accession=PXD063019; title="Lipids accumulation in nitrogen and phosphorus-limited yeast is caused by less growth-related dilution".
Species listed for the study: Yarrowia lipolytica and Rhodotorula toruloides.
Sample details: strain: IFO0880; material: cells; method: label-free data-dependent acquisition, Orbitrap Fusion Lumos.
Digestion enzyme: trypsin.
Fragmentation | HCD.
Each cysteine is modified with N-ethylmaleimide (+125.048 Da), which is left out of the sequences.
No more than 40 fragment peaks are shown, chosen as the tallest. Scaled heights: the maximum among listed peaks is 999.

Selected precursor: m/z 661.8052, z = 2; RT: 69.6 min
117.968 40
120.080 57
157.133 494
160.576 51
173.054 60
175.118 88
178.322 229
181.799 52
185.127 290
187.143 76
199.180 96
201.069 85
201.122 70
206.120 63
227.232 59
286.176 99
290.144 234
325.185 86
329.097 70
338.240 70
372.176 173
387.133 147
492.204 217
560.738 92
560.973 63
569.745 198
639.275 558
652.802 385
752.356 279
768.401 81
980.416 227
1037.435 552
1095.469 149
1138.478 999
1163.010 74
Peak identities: 175.118 y1 +R; 290.144 y2 +D; 492.204 y4 +SD; 639.275 y5 +F; 752.356 y6 +I; 980.416 y7 +C; 1037.435 y8 +G; 1138.478 y9 +T; 569.745 y9^2; 185.127 b2 +AL; 286.176 b3 +T; 560.738 y9-H2O^2; 325.185 b4-H2O; 157.133 a2; 652.802 prec-H2O^2; 387.133 int TGC; 120.080 F immonium
Proposed sequence: ALTGCIFSDDR
Probability correct: 99%
Modified residues: only the fixed ones
Theoretical neutral mass: 1321.5973 Da
Precursor mass error: -1.1 ppm
Bonds covered: 8 of 10
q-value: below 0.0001
Precursor neutral mass: 1321.596 Da
Termini: one end was not made by the enzyme